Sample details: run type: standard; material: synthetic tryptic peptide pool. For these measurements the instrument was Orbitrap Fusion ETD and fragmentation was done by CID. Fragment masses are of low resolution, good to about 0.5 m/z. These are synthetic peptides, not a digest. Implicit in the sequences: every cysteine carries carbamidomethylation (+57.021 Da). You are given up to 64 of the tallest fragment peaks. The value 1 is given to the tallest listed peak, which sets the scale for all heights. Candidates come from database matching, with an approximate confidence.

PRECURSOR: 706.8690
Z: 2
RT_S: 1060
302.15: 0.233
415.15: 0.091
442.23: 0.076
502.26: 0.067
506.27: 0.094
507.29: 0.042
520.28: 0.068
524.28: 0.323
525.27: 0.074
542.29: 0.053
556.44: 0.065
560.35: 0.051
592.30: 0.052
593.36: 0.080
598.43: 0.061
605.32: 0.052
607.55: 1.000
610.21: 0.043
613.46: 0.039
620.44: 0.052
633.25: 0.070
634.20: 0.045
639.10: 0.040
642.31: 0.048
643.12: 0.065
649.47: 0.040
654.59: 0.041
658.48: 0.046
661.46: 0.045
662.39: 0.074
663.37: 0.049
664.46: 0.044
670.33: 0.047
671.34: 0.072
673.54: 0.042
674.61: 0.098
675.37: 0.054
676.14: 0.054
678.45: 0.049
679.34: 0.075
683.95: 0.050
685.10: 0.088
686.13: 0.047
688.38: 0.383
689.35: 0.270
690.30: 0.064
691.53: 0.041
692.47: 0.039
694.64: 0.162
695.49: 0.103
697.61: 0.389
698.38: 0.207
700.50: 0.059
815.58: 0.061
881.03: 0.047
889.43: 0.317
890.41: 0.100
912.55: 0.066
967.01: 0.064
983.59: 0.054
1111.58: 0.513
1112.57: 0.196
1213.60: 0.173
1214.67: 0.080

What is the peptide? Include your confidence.
AQPARPPPPAQPGE
Estimated confidence: 99%

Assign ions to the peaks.
302.15 (y3) | 889.43 (y9) | 1213.60 (y12) | 607.55 (y12(2+)) | 671.34 (y13(2+)) | 524.28 (b5) | 815.58 (b8) | 912.55 (b9) | 983.59 (b10) | 1111.58 (b11) | 506.27 (b5-H2O) | 593.36 (a6) | 697.61 (precursor-H2O(2+)) | 525.27 (b5+i) | 890.41 (y9+i) | 1112.57 (b11+i) | 1214.67 (y12+i)